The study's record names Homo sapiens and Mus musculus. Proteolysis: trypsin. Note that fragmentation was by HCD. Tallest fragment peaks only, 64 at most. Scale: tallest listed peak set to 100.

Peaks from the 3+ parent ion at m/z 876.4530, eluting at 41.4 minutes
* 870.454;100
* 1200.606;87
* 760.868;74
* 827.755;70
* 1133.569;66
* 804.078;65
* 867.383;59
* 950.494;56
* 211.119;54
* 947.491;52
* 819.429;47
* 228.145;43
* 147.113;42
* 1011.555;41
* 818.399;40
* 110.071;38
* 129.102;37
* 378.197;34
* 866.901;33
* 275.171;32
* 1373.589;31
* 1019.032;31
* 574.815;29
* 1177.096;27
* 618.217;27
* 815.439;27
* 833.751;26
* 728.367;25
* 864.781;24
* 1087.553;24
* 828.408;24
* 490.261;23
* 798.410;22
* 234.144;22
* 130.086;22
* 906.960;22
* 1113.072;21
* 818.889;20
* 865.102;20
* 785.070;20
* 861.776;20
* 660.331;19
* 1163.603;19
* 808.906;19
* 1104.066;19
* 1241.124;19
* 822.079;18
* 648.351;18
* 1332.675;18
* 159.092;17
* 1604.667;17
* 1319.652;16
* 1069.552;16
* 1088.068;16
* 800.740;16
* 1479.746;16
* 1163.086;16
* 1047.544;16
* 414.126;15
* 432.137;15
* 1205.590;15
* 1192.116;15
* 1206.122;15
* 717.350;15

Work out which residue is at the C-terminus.
Lysine, symbol K.

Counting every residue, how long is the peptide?
The peptide is 23 residues long.

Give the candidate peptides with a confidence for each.
ARPEFTLPVHFYGRVEHTSQGAK [0.99]

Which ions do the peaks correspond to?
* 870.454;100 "prec-H2O^3"
* 1200.606;87 "y21^2"
* 760.868;74 "unknown"
* 827.755;70 "unknown"
* 1133.569;66 "unknown"
* 804.078;65 "unknown"
* 867.383;59 "unknown"
* 950.494;56 "b16^2"
* 211.119;54 "b2-NH3"
* 947.491;52 "unknown"
* 819.429;47 "unknown"
* 228.145;43 "b2"
* 147.113;42 "y1"
* 1011.555;41 "b9"
* 818.399;40 "unknown"
* 110.071;38 "imm(H)"
* 129.102;37 "y1-H2O"
* 378.197;34 "unknown"
* 866.901;33 "unknown"
* 275.171;32 "y3"
* 1373.589;31 "unknown"
* 1019.032;31 "b17^2"
* 574.815;29 "b10^2"
* 1177.096;27 "b20^2"
* 618.217;27 "unknown"
* 815.439;27 "b7"
* 833.751;26 "unknown"
* 728.367;25 "y7"
* 864.781;24 "unknown"
* 1087.553;24 "y19^2"
* 828.408;24 "unknown"
* 490.261;23 "y5"
* 798.410;22 "b7-NH3"
* 234.144;22 "unknown"
* 130.086;22 "y1-NH3"
* 906.960;22 "y16^2"
* 1113.072;21 "b19^2"
* 818.889;20 "unknown"
* 865.102;20 "unknown"
* 785.070;20 "unknown"
* 861.776;20 "unknown"
* 660.331;19 "unknown"
* 1163.603;19 "unknown"
* 808.906;19 "y14^2"
* 1104.066;19 "b19-H2O^2"
* 1241.124;19 "b22^2"
* 822.079;18 "unknown"
* 648.351;18 "b11^2"
* 1332.675;18 "y12"
* 159.092;17 "unknown"
* 1604.667;17 "unknown"
* 1319.652;16 "unknown"
* 1069.552;16 "b18^2"
* 1088.068;16 "unknown"
* 800.740;16 "y21^3"
* 1479.746;16 "y13"
* 1163.086;16 "unknown"
* 1047.544;16 "unknown"
* 414.126;15 "unknown"
* 432.137;15 "unknown"
* 1205.590;15 "b21^2"
* 1192.116;15 "unknown"
* 1206.122;15 "unknown"
* 717.350;15 "unknown"